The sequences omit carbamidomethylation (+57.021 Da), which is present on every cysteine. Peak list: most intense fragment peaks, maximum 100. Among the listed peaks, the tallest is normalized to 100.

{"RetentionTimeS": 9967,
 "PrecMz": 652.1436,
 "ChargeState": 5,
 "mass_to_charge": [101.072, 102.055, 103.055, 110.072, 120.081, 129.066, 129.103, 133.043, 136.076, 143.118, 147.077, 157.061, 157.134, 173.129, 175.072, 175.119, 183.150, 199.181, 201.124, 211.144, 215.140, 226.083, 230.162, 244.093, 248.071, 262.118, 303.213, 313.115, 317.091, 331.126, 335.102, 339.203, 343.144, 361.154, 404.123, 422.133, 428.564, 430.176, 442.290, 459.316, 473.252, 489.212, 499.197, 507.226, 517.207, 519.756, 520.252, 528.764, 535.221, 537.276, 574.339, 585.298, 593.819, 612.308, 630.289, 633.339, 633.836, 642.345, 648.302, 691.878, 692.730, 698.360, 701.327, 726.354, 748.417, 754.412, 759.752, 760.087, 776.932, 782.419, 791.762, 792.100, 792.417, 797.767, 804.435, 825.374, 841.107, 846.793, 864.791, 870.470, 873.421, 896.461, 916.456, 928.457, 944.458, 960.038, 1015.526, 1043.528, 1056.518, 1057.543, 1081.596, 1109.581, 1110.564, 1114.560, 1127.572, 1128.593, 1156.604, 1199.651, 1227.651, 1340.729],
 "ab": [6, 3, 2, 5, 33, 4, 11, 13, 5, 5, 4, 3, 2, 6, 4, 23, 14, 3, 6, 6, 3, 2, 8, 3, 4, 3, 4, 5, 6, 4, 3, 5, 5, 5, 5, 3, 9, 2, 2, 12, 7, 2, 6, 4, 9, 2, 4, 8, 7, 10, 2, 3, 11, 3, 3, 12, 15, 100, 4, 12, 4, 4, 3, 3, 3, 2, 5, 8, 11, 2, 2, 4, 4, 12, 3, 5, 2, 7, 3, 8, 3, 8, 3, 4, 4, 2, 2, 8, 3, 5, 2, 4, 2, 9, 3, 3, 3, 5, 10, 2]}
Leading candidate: SSCSLIAFNSDRPGVLGIVPLQGQGEDKRR
ID confidence: 99%
PTMs: only the fixed ones | Chemical formula: C138H230N44O45S | Explained intensity: 71% | Bonds covered: 19 of 29 | Species: Homo sapiens | Neutral mass: 3255.682 Da
Assignments: 101.072 (immonium Q); 102.055 (immonium E); 120.081 (immonium F); 133.043 (immonium C(cam)); 147.077 (a2+); 157.061 (b2-H2O+); 173.129 (internal SL-CO); 175.072 (b2+); 175.119 (y1+); 183.150 (internal PL-CO); 201.124 (internal SL); 211.144 (internal PL); 230.162 (y3++); 248.071 (internal SC); 262.118 (internal FN); 317.091 (b3-H2O+); 335.102 (b3+); 339.203 (internal PLQ); 343.144 (internal CSL-H2O); 361.154 (internal CSL); 404.123 (b4-H2O+); 422.133 (b4+); 428.564 (y11+++); 442.290 (y3-NH3+); 459.316 (y3+); 473.252 (y8++); 507.226 (a5+); 517.207 (b5-H2O+); 528.764 (y9-NH3++); 535.221 (b5+); 537.276 (y9++); 574.339 (y4+); 585.298 (y10-NH3++); 593.819 (y10++); 630.289 (b6-H2O+); 633.339 (y11-H2O++); 633.836 (y11-NH3++); 642.345 (y11++); 648.302 (b6+); 691.878 (y12++); 701.327 (b7-H2O+); 748.417 (y13++); 759.752 (y21+++); 760.087 (y21+++ isotope); 776.932 (y14++); 797.767 (y22+++); 846.793 (y23+++); 870.470 (y24+++); 928.457 (y8-NH3+); 960.038 (y18++); 1056.518 (y9-NH3+); 1156.604 (b22++)

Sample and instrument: The sample was taken from Homo sapiens. Sample details: material: peripheral blood mononuclear cells; treatment: untreated control; extract: cytoplasmic proteins; method: LC-MS/MS, Q Exactive. The sample was digested using trypsin. The peptide ions were fragmented by HCD.